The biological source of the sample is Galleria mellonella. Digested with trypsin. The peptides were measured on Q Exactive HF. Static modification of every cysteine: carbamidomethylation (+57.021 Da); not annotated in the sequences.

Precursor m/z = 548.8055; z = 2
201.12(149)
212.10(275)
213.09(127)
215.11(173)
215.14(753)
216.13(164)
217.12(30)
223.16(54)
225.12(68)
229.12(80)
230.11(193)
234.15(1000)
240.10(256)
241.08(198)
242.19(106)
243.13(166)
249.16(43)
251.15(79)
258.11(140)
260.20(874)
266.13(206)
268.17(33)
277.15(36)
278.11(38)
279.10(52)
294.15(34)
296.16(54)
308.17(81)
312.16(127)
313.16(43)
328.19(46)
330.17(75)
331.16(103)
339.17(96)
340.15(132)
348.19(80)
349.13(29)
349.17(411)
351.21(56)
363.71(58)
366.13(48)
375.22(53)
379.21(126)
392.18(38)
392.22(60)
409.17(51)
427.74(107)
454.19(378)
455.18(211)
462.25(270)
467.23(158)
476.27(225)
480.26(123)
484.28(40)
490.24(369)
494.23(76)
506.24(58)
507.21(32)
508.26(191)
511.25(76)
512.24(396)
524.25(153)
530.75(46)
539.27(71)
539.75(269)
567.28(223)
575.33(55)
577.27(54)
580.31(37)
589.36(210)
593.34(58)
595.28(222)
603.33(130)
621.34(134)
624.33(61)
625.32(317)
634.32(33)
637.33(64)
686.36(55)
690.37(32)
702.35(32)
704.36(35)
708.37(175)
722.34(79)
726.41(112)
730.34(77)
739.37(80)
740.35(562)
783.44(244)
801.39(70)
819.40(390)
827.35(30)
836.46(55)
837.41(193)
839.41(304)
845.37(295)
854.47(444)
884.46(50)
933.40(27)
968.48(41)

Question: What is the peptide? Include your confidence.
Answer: ELAGHITDLK
Confidence: confident, 99%

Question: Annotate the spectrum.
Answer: {"260.20": "y2", "375.22": "y3", "476.27": "y4", "589.36": "y5", "726.41": "y6", "363.71": "y6++", "783.44": "y7", "392.22": "y7++", "854.47": "y8", "427.74": "y8++", "484.28": "y9++", "243.13": "b2", "508.26": "b5", "621.34": "b6", "837.41": "b8", "242.19": "y2-H2O", "836.46": "y8-H2O", "225.12": "b2-H2O", "296.16": "b3-H2O", "490.24": "b5-H2O", "603.33": "b6-H2O", "819.40": "b8-H2O", "215.14": "a2", "480.26": "a5", "593.34": "a6", "266.13": "AGH internal", "308.17": "GHI internal", "312.16": "ITD-H2O internal", "330.17": "ITD internal", "379.21": "LAGH internal", "467.23": "HITD internal"}

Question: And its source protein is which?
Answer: Ferritin (LOC113510017, A0A6J3C1B1), residues 202 to 211.

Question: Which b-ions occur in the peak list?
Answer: b2, b5, b6 and b8.

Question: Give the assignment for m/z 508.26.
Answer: m/z: 508.26 | Ion: b5 | Description: the first 5 residues (ELAGH), charge 1+